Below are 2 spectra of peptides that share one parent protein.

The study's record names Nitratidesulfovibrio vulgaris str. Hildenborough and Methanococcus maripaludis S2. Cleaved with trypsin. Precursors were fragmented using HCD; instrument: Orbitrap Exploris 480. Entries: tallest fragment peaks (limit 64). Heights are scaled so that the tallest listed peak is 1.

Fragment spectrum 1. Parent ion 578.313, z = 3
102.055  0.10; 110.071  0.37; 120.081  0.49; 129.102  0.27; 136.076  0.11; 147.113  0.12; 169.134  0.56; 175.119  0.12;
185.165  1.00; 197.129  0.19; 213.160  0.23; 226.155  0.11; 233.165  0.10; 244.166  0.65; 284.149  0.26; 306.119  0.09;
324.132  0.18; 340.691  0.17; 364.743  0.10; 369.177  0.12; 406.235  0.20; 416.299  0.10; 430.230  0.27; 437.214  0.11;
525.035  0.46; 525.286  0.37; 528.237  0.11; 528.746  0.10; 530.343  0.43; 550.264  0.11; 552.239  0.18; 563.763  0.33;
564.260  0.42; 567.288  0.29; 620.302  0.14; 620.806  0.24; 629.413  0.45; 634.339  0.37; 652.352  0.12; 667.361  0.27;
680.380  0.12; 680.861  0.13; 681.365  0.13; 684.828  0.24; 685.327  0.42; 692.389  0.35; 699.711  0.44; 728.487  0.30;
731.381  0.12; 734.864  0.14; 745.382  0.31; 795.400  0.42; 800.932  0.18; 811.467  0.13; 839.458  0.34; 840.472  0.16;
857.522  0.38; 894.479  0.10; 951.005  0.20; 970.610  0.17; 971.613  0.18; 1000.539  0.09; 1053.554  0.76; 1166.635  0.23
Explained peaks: imm E 102.055, imm H 110.071, imm F 120.081, y1-H2O 129.102, y1 147.113, y2-H2O 226.155, a2 233.165, y2 244.166, y5^2+ 284.149, internal HGE-H2O 306.119, internal HGE 324.132, y6^2+ 340.691, y4 430.230, internal IHGE 437.214, y5-NH3 550.264, y5 567.288, b10^2+ 652.352, y6 680.380, b11^2+ 680.861, b11^2+ isotope 681.365, b5 692.389, b12^2+ 745.382, y7 795.400, a6 811.467, b6 839.458, b8 1053.554, b9 1166.635
Candidate peptides:
#1 FIRFQFVDIHGEPK | very strong
Looks chimeric with: VIPVGDKHEEYALEVVNKLR, 4+, precursor 577.82. Ions: y1 175.119, b2 213.160, y3 416.299, y4 530.343, y5 629.413, y7 857.522, y8 970.610

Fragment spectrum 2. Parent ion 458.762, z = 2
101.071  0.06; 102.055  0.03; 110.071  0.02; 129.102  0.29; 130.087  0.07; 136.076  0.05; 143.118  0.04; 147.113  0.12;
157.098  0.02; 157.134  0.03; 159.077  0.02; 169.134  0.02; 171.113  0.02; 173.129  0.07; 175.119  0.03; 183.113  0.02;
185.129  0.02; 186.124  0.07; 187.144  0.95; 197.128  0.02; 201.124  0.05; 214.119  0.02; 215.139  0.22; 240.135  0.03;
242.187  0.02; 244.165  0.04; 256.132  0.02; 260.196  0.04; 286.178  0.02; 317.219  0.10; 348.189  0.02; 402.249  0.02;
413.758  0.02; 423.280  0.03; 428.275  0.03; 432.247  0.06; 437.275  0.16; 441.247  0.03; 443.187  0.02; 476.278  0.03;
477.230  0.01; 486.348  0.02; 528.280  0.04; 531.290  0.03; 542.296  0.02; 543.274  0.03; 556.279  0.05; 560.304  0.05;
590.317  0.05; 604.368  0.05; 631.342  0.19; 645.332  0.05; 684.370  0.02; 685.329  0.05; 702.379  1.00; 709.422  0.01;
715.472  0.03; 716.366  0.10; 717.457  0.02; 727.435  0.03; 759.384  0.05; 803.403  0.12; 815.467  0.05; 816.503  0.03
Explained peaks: imm Q 101.071, y1-H2O 129.102, y1-NH3 130.087, internal GL-CO 143.118, y1 147.113, internal LA-CO 157.134, internal GL 171.113, internal LA 185.129, a2 187.144, b2-H2O 197.128, b2 215.139, y2-H2O 242.187, y2 260.196, b3 286.178, y3 317.219, y4 432.247, y5-H2O 542.296, y5-NH3 543.274, y5 560.304, y6 631.342, y7-H2O 684.370, y7 702.379, y8 815.467
Candidate peptides:
#1 TLAAQDGLK | very strong

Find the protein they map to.
Glutamine synthetase (glnA, O59648, Methanococcus maripaludis).

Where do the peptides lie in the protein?
FIRFQFVDIHGEPK (18-31), TLAAQDGLK (223-231).

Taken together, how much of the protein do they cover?
Covered residues: 23/446 (5%).